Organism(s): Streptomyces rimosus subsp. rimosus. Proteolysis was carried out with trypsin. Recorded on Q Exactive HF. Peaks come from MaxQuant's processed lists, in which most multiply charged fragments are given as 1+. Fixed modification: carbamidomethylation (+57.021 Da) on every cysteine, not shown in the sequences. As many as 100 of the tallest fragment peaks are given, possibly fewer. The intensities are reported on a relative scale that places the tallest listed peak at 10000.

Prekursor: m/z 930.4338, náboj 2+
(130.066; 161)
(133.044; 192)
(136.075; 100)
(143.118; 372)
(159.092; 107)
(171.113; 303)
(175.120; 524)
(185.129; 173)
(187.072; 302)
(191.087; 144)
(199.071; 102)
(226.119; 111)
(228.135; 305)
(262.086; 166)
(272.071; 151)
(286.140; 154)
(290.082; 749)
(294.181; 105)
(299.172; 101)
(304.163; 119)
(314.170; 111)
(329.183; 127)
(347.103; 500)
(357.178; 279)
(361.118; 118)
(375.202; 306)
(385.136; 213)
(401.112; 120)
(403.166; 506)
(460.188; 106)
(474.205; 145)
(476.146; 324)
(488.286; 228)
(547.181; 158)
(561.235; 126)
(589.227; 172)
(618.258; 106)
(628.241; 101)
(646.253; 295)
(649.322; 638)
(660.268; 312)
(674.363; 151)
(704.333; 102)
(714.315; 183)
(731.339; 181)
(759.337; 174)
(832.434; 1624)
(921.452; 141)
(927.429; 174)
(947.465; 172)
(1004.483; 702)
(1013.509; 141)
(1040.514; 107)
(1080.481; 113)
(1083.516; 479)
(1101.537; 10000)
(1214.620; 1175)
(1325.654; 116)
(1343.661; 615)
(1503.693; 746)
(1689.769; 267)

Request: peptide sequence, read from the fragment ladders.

Precursor m/z = 930.4338, charge = 2+, neutral mass = 1858.853 Da.

The y series is read from the C-terminus and starts from water plus a proton (19.018):
y1 175.120: +156.102 = R
y2 304.163: +129.043 = E
y3 375.202: +71.039 = A
y4 488.286: +113.084 = L/I
y5 674.363: +186.077 = W
y7 832.434: +158.071 = a gap that fits A + S, or G + T (order open)
y8 947.465: +115.031 = D
y9 1004.483: +57.018 = G
y10 1101.537: +97.054 = P
y11 1214.620: +113.083 = L/I
y12 1343.661: +129.041 = E
y13 1503.693: +160.032 = C(+57.02)
y 1689.769: +186.076 = a gap that fits W, or A + D, or E + G (order open)
From the final y ion to the whole peptide (MH+): 170.09 = a gap that fits A + V, or G + L/I (order open)

b series, N-terminal residue first, counted from a proton (1.007):
b2 171.113: +170.106 = a gap that fits A + V, or G + L/I (order open)
b3 228.135: +57.022 = G
b4 357.178: +129.043 = E
b6 646.253: +289.075 = a gap that fits C(+57.02) + E (order open)
b7 759.337: +113.084 = L/I

Partial sequence: <170.106>GECELPGD<158.071>WLAER. Leu and Ile weigh the same, so both are written L.

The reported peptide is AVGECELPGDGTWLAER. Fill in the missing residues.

AV weighs 170.106, for the gap of 170.106.
GT weighs 158.069, for the gap of 158.071.
The whole peptide comes to 1858.852 Da, against 1858.853 measured.

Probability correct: 99%
Marked peaks:
mz,ion
133.044,imm C(cam)
143.118,a2
159.092,imm W
171.113,b2
175.120,y1
185.129,internal-LA
187.072,internal-GE
228.135,b3
262.086,internal-EC-CO
272.071,internal-EC-H2O
286.140,internal-VGE
290.082,internal-EC
304.163,y2
314.170,internal-LAE
329.183,a4
347.103,internal-GEC
357.178,b4
375.202,y3
403.166,internal-CEL
476.146,internal-GECE
488.286,y4
618.258,a6
628.241,b6-H2O
646.253,b6
674.363,y5
731.339,a7
759.337,b7
832.434,y7
947.465,y8
1004.483,y9
1083.516,y10-H2O
1101.537,y10
1214.620,y11
1325.654,y12-H2O
1343.661,y12
1503.693,y13
1689.769,y15